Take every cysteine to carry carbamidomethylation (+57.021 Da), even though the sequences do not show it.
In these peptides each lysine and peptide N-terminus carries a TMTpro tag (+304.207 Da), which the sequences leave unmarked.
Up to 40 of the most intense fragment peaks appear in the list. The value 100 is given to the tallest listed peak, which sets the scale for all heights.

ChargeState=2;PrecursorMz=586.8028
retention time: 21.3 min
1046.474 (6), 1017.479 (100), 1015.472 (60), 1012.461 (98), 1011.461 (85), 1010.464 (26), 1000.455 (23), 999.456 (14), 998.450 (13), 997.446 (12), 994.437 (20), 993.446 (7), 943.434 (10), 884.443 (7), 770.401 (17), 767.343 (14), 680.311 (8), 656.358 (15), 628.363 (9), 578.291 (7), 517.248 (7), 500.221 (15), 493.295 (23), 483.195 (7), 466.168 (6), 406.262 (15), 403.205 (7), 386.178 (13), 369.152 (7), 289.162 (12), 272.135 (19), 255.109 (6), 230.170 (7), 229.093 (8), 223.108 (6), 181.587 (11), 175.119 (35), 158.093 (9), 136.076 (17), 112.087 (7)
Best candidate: TSYNNNR
Conf.: 99%
Alternatives: n/a
Molecular formula: C42[13C]7H78N14[15N]2O17
Calculated mass: 1171.5906 Da
Precursor error: +0.3 ppm
Organism: Plasmodium falciparum
Residues whose order the peaks leave open: none
Explained peaks:
m/z 175.12: y1
m/z 289.16: y2
m/z 403.21: y3
m/z 517.25: y4
m/z 680.31: y5
m/z 767.34: y6
m/z 406.26: b1
m/z 493.30: b2
m/z 656.36: b3
m/z 770.40: b4
m/z 884.44: b5
m/z 158.09: y1-NH3
m/z 272.14: y2-NH3
m/z 386.18: y3-NH3
m/z 500.22: y4-NH3
m/z 628.36: a3
m/z 578.29: precursor-NH3^2
m/z 112.09: imm. R-NH3
m/z 136.08: imm. Y

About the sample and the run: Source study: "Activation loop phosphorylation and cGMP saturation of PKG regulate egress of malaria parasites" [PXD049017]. The biological material was derived from Plasmodium falciparum 3D7. Sample conditions: strain: 3D7; material: schizonts; treatment: compound 2 for 2 h then washout for 15 min; extract: phosphopeptides (SMOAC TiO2 and Fe-NTA), high pH reversed-phase fraction; tmt mix: PKG-GFP control, pkg T695A and pkg T695E lines (rapamycin treated), 3 biological x 2 technical replicates; fraction: 4. Protease: trypsin. The instrument was Orbitrap Eclipse, and the fragmentation method was HCD.